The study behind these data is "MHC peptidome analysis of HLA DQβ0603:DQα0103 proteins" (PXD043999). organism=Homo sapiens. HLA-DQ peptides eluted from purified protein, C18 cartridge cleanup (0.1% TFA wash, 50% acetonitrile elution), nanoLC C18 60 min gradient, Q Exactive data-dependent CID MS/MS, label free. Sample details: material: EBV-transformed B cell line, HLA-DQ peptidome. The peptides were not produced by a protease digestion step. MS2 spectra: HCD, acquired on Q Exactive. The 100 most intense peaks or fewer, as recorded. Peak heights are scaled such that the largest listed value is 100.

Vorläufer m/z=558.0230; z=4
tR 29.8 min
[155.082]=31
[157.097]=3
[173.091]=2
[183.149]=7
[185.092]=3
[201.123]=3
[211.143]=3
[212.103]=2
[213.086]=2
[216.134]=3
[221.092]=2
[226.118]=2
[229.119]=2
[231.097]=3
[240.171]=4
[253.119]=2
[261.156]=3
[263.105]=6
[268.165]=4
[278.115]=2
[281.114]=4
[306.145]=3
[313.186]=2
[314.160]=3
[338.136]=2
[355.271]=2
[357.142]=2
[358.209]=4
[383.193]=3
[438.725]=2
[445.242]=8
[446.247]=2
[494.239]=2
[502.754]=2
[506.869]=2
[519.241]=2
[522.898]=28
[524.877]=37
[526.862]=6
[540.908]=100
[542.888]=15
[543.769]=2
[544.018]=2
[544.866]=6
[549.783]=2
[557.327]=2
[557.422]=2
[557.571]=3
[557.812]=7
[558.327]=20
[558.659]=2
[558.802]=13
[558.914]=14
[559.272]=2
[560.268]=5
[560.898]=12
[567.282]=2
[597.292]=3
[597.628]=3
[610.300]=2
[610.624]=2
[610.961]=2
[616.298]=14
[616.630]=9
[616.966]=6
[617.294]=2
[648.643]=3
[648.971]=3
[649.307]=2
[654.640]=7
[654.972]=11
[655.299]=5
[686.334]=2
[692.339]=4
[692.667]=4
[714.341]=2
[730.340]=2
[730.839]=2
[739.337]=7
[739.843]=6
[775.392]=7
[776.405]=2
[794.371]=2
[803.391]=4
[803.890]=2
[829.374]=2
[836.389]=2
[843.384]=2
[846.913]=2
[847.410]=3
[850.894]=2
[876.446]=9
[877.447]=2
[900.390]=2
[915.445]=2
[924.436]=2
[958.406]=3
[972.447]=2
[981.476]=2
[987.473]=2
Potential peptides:
  GPIDGPSKSGAEEQTSKDSPNK	confident
Mods: none; Chemical formula: C91H149N27O38; Theoretical neutral mass: 2228.0557 Da; Mass error: +3.2 ppm; Matched intensity: 34%; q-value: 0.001; From protein: Trans-Golgi network integral membrane protein 2 (TGOLN2, O43493); Organism: Homo sapiens; Residues the ladder does not order: S9-E12, S16-K17, N21-K22
Explained peaks: 155.082 -> b2 | 240.171 -> a3 | 261.156 -> y2 | 268.165 -> b3 | 313.186 -> internal PSK | 357.142 -> internal DGPS | 358.209 -> y3 | 383.193 -> b4 | 438.725 -> y8++ | 445.242 -> y4 | 446.247 -> y4 13C | 494.239 -> y9-NH3++ | 502.754 -> y9++ | 543.769 -> y21++++ | 544.018 -> y21++++ 13C | 560.268 -> y5 | 567.282 -> y10++ | 597.292 -> y17+++ | 597.628 -> y17+++ 13C | 616.298 -> y18+++ | 616.630 -> y18+++ 13C | 616.966 -> y18+++ 13C2 | 654.640 -> y19+++ | 654.972 -> y19+++ 13C | 692.339 -> y20+++ | 692.667 -> y20+++ 13C | 730.340 -> y14-H2O++ | 730.839 -> y14-H2O++ 13C | 739.337 -> y14++ | 739.843 -> y14++ 13C | 775.392 -> y7 | 803.391 -> y15++ | 803.890 -> y15++ 13C | 846.913 -> y16++ | 847.410 -> y16++ 13C | 876.446 -> y8 | 877.447 -> y8 13C | 972.447 -> y19-H2O++ | 987.473 -> y9-NH3